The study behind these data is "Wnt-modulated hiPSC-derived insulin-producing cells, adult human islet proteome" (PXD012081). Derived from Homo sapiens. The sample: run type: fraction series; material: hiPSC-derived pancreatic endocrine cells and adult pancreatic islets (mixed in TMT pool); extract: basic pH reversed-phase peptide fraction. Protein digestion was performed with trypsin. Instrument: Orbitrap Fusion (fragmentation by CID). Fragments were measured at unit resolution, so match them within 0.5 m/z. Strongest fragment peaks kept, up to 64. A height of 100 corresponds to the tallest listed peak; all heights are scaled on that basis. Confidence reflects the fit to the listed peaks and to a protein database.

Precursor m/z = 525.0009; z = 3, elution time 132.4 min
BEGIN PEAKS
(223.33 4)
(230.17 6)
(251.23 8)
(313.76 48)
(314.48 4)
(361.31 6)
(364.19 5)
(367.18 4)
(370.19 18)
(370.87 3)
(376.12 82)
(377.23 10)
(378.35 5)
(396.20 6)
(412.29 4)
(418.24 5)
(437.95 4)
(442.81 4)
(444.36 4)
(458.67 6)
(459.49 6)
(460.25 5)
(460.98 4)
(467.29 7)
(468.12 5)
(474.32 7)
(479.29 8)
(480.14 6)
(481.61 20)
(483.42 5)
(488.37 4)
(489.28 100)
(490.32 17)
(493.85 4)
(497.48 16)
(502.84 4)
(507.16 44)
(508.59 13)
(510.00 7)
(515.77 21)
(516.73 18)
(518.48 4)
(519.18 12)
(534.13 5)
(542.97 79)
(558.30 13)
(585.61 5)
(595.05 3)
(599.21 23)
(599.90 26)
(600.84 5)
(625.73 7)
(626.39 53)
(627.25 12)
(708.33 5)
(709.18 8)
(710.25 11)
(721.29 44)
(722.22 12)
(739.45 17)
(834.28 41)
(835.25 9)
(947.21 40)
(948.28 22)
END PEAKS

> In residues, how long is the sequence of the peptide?
10 residues long.

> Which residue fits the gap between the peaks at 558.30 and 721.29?
The difference is 162.99, which corresponds to tyrosine (Y), residue mass 163.06.

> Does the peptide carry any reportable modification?
Yes, list a TMT 6/10/11-plex tag on the N-terminus and a TMT 6/10/11-plex tag on K10.

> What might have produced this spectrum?
(tmt)-SGIAYILHLK(tmt) (99%)

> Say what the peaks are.
- 313.76: y3++
- 370.19: y4++
- 376.12: y1
- 377.23: y1 iso1
- 474.32: b7++
- 489.28: y2
- 490.32: y2 iso1
- 508.59: y6++
- 519.18: parent-H2O+++
- 542.97: b8++
- 558.30: b4
- 599.21: b9++
- 626.39: y3
- 627.25: y3 iso1
- 721.29: b5
- 722.22: b5 iso1
- 739.45: y4
- 834.28: b6
- 835.25: b6 iso1

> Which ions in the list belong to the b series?
b4, b5, b6, b7, b8 and b9.

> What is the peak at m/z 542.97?
What appears at m/z 542.97 is b8++, namely the first 8 residues (SGIAYILH), charge 2+.

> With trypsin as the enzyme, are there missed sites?
Missed cleavages: none.